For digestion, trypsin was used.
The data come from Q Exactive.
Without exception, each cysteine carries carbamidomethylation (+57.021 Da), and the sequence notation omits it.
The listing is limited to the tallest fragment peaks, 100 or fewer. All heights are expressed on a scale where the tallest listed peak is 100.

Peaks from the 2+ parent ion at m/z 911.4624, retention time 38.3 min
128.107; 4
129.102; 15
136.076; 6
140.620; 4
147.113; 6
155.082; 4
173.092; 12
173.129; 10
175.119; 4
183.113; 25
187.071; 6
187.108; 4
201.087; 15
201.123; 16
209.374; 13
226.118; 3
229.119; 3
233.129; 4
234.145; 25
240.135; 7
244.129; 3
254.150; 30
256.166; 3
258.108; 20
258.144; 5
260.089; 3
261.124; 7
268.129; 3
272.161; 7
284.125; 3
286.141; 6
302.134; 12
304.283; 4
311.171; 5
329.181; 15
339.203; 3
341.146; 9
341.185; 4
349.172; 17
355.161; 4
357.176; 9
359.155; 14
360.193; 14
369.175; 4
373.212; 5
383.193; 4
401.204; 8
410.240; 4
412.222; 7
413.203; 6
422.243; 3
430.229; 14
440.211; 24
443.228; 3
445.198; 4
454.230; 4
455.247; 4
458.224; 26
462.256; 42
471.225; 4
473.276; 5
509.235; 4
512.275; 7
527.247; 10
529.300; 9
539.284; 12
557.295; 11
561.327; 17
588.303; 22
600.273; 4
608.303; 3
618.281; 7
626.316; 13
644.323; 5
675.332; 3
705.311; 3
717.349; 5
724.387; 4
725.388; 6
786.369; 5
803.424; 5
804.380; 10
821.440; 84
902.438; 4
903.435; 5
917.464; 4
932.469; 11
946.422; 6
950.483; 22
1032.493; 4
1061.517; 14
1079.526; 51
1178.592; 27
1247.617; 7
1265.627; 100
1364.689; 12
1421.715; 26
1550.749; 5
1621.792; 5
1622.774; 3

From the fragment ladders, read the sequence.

The neutral mass of the precursor (m/z 911.4624, 2+) is 1820.910 Da.

Beginning at water plus a proton (19.018), read the y ions from the C-terminus:
y1 147.113: +128.095 = K
y2 234.145: +87.032 = S
y3 349.172: +115.027 = D
y4 462.256: +113.084 = L/I
y5 561.327: +99.071 = V
y6 724.387: +163.060 = Y
y7 821.440: +97.053 = P
y8 950.483: +129.043 = E
y9 1079.526: +129.043 = E
y10 1178.592: +99.066 = V
y11 1265.627: +87.035 = S
y12 1364.689: +99.062 = V
y13 1421.715: +57.026 = G
y14 1550.749: +129.034 = E
y15 1621.792: +71.043 = A
Mass difference, last y ion to MH+: 200.13 = tentatively L/I + S, or T + V, order unknown

Reading from the N-terminal end, the b series starts at a proton (1.007):
b2 201.123: +200.116 = tentatively L/I + S, or T + V, order unknown
b3 272.161: +71.038 = A
b4 401.204: +129.043 = E
b5 458.224: +57.020 = G
b6 557.295: +99.071 = V
b7 644.323: +87.028 = S

So far the sequence reads <200.116>AEGVSVEEPYVLDSK, with masses in place of the unread parts. Read L as L or I.

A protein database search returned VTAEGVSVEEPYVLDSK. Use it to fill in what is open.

Gap 200.116 -> VT (200.116)
Total: 1820.904 Da calculated, 1820.910 Da from the precursor.

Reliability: 0.99
Ions assigned:
  1265.627 y11
  821.440 y7
  1079.526 y9
  462.256 y4
  254.150 b3-H2O
  1178.592 y10
  458.224 b5
  1421.715 y13
  183.113 b2-H2O
  234.145 y2
  440.211 b5-H2O
  950.483 y8
  588.303 int. PYVLD
  258.108 int. AEG
  349.172 y3
  561.327 y5
  201.123 b2
  129.102 y1-H2O
  201.087 int. AE
  430.229 a5
  359.155 int. TAEG
  1061.517 y9-H2O
  360.193 int. PYV
  626.316 b7-H2O
  173.092 int. TA
  1364.689 y12
  302.134 int. TAE
  539.284 b6-H2O
  557.295 b6
  932.469 y8-H2O
  173.129 a2
  357.176 int. AEGV
  529.300 a6
  401.204 b4
  261.124 int. PY
  1247.617 y11-H2O
  272.161 b3
  187.071 int. EG
  136.076 Y immonium
  286.141 int. EGV
  147.113 y1
  725.388 b8-H2O
  1621.792 y15
  803.424 y7-H2O
  1550.749 y14
  644.323 b7
  473.276 int. PYVL
  383.193 b4-H2O
  724.387 y6
  187.108 int. VS
  155.082 int. TA-H2O
  233.129 int. PY-CO
  284.125 int. TAE-H2O
  675.332 int. PYVLDS
  229.119 int. VE
  268.129 int. EGV-H2O
  226.118 int. GVS-H2O
  244.129 int. GVS